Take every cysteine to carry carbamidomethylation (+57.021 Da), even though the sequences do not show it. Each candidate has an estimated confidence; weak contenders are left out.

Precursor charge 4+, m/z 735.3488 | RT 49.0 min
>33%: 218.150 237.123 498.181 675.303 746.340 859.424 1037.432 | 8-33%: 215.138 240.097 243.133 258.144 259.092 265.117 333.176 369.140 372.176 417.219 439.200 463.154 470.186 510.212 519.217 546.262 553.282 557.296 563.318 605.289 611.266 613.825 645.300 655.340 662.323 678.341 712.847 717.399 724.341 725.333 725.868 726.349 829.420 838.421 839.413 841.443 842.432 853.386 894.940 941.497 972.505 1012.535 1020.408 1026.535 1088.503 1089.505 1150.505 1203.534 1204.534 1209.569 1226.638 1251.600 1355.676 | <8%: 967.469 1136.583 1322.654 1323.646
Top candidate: QFRTEMEDLMSSKDDVGKSVHELEK [90%]
PTMs: none
Formula: C123H200N34O45S2
Calculated monoisotopic mass: 2937.3848 Da
Precursor error: -6.4 ppm
Cleavages seen: 8 of 24
From protein: Myosin-9 (MYH9, P35579)
Protein positions: 1501-1525
Taxon: Homo sapiens
Observed mass: 2937.366 Da
Order taken from the database: Q1-E5, M6-D8, S11-K13, V16-K18, S19-V20, H21-K25
Peak annotations:
| m/z | ion |
|---|---|
| 655.340 | y5 |
| 841.443 | y7 |
| 563.318 | y10 2+ |
| 1355.676 | y12 |
| 678.341 | y12 2+ |
| 829.420 | y15 2+ |
| 553.282 | y15 3+ |
| 894.940 | y16 2+ |
| 662.323 | b5 |
| 1037.432 | b8 |
| 519.217 | b8 2+ |
| 1150.505 | b9 |
| 258.144 | y2-H2O |
| 645.300 | b5-NH3 |
| 1020.408 | b8-NH3 |
| 510.212 | b8-H2O 2+ |
| 372.176 | ELE internal |

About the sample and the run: Sampled organism(s): Homo sapiens. Recorded for this sample: clinical group: rheumatoid arthritis; material: CD4+ T cells; treatment: tocilizumab; time: 4 months; method: LC-MS/MS Q Exactive. The digesting enzyme was trypsin. Peptide fragmentation: HCD.